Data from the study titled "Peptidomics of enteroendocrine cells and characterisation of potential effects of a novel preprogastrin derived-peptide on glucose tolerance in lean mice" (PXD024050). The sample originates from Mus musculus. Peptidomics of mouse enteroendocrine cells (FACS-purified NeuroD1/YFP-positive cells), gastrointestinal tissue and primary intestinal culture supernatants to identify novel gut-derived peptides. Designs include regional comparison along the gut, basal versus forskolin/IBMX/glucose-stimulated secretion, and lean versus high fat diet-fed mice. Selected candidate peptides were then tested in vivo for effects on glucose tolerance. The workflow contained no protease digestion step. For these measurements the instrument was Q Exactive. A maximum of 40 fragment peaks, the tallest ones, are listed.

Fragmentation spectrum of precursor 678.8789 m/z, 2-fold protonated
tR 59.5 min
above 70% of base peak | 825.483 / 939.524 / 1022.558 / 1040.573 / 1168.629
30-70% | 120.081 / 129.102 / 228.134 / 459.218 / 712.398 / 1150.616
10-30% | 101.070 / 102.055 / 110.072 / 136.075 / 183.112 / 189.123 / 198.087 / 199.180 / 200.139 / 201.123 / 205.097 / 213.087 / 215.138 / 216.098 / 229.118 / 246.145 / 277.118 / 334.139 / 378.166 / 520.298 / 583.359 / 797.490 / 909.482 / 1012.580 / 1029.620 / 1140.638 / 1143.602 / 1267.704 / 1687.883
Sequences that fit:
  LARIEELNTQVA, probability 99%
PTMs: none | Chemical formula: C58H101N17O20 | Calculated monoisotopic mass: 1355.7409 Da | Share of listed intensity explained: 64% | Bonds covered: 7 of 11 | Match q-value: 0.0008 | Source protein: Keratin, type I cytoskeletal 19 (Krt19, P19001) | Location: 275-286 | Neutral mass: 1355.743 Da
Fragment ions: y(2) = 189.123, b(5) = 583.359, b(6) = 712.398, b(7) = 825.483, b(8) = 939.524, b(9) = 1040.573, b(10) = 1168.629, b(11) = 1267.704, b(9)-18 = 1022.558, b(10)-18 = 1150.616, a(7) = 797.490, a(9) = 1012.580, a(10) = 1140.638, internal NT-18 = 198.087, internal LN-28 = 200.139, internal NT = 216.098, internal LN = 228.134, immonium Q = 101.070, immonium E = 102.055